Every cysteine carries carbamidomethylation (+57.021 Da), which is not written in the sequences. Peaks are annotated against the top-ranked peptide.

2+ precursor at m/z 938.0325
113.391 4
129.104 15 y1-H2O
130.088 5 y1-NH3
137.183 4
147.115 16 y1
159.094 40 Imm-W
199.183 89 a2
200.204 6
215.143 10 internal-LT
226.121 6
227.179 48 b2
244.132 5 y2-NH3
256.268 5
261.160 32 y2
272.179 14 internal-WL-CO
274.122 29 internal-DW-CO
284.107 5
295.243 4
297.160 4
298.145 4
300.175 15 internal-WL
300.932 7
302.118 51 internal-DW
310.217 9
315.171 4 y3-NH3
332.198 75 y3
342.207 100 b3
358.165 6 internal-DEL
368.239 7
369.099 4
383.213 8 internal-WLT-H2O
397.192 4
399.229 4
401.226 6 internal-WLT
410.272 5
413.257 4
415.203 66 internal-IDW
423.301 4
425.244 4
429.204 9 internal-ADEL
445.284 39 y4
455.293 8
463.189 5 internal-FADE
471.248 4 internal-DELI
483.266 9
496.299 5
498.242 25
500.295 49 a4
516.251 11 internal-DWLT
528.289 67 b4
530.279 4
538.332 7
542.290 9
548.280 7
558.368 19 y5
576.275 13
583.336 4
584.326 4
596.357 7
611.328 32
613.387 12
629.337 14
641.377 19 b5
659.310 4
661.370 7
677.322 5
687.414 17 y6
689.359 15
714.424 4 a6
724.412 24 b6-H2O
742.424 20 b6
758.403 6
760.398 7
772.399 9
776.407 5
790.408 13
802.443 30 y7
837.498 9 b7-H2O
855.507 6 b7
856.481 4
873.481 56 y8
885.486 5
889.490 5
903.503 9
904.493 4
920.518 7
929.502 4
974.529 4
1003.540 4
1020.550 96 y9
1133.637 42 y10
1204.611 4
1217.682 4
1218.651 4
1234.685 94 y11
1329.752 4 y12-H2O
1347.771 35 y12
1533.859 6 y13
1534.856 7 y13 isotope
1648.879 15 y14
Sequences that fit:
1) LIDWLTLFADELIANK (high, 99%)
Formula: C89H139N19O25
Precursor mass error: +16.8 ppm
Intensity explained: 78%
Bonds covered: 14 of 15
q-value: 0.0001
Species: Brochothrix thermosphacta
Precursor neutral mass: 1874.050 Da

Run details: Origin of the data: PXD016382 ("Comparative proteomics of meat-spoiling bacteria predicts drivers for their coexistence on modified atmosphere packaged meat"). Sample conditions: material: bacterial cells; medium: meat simulation medium; time: exponential growth phase. Peptides were produced with trypsin as the protease. Fragmentation was carried out by HCD, with Q Exactive HF-X as the instrument.